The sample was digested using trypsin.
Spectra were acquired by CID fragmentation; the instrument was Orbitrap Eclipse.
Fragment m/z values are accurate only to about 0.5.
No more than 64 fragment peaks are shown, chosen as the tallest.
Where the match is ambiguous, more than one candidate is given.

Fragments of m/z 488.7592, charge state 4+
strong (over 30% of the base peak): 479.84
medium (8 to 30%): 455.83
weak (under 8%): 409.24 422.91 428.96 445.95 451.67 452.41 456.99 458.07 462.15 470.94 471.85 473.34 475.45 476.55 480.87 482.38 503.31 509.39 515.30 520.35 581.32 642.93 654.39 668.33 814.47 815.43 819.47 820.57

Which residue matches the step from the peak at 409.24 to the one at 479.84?
For a gap of 70.60, the match is alanine (A), with residue mass 71.04.

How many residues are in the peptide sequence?
Residue count: 16.

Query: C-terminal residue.
Arginine (R).

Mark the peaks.
409.24 -> y3, 479.84 -> y4, 581.32 -> y5, 642.93 -> b10^2+, 480.87 -> y4 iso1

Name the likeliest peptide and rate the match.
VAHSDK[TMTpro]PGSTSTASFR (99%)

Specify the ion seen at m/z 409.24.
Ion: y3. m/z: 409.24. Corresponds to the last 3 residues (SFR), charge 1+.